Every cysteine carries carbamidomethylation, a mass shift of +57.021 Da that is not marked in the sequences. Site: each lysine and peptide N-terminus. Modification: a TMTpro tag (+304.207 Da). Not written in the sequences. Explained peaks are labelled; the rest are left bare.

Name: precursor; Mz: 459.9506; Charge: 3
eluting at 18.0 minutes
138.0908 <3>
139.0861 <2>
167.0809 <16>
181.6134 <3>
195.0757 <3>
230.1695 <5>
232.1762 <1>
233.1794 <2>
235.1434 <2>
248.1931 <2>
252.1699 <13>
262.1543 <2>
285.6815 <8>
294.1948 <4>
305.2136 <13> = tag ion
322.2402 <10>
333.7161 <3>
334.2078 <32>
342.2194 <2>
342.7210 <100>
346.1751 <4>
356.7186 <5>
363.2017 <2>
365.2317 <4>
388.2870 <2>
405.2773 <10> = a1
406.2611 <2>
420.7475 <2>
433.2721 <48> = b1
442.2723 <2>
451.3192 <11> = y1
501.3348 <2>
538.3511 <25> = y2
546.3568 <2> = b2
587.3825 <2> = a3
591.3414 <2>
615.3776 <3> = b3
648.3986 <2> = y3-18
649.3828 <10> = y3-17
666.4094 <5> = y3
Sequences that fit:
1. QLS(-h2o)PQSK (confidence 90%)
Modified residues: dehydration on S3
Elemental formula: C49[13C]14H106N12[15N]4O17
Theoretical neutral mass: 1376.8273 Da
Intensity explained: 35%
Bonds covered: 6 of 6
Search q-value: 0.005
Protein match: Zinc finger CCCH domain-containing protein 18 (ZC3H18, Q86VM9)
Protein positions: 891-897
Precursor neutral mass: 1376.830 Da

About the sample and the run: Sample species: Homo sapiens. The study asks how inhibition of Aurora kinase B with barasertib changes protein phosphorylation in wild-type and Cdh1 mutant RPE1 cells. Conditions were multiplexed with TMT16 labelling, and phosphopeptides were enriched and analysed; both runs hold the pooled labelled mix. Recorded for this sample: strain: RPE1; material: cells; tmt mix: wild type and Cdh1 mutant, barasertib and untreated. Digestion protease: trypsin. Recorded with HCD fragmentation (instrument: Orbitrap Eclipse).